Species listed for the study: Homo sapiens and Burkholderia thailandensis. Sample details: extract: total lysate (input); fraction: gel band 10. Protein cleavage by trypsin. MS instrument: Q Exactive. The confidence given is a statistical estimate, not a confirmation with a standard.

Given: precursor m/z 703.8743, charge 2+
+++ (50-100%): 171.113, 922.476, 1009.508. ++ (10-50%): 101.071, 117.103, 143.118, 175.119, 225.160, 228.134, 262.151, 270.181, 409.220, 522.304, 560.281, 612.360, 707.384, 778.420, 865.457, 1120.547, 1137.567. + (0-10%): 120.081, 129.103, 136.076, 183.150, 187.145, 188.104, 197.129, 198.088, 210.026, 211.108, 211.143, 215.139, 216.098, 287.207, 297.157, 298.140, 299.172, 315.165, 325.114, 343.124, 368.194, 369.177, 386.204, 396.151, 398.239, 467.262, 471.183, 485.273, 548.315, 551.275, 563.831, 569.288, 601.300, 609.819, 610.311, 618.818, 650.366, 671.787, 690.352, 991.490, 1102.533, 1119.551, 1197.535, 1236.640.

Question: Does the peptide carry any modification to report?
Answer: None.

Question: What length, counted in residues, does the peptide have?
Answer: It contains 14 residues.

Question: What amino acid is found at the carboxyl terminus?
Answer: Arginine, written R.

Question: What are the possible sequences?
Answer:
* VAVQSGSAGQIFSR (high)

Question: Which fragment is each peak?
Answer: 101.07 [Imm-Q], 120.08 [Imm-F], 143.12 [a2], 171.11 [b2], 175.12 [y1], 188.10 [int(QS-CO)], 198.09 [int(QS-H2O)], 216.10 [int(QS)], 228.13 [int(VQ)], 262.15 [y2], 270.18 [b3], 297.16 [int(VQS-H2O)], 299.17 [int(AVQ)], 315.17 [int(VQS)], 386.20 [int(AVQS)], 398.24 [b4], 409.22 [y3], 467.26 [b5-H2O], 485.27 [b5], 522.30 [y4], 560.28 [y11-H2O++], 569.29 [y11++], 609.82 [y12-H2O++], 610.31 [y12-NH3++], 618.82 [y12++], 650.37 [y5], 690.35 [y6-NH3], 707.38 [y6], 778.42 [y7], 865.46 [y8], 922.48 [y9], 991.49 [y10-H2O], 1009.51 [y10], 1119.55 [y11-H2O], 1120.55 [y11-NH3], 1137.57 [y11], 1236.64 [y12]

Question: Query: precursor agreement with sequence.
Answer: Error +1.9 ppm vs. calculated m/z 703.8730.

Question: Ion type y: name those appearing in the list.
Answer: y1, y2, y3, y4, y5, y6, y7, y8, y9, y10, y11 and y12.

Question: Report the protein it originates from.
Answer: Cell division protein FtsA (ftsA, A0AAW9CTK7, Burkholderia thailandensis), residues 388 to 401.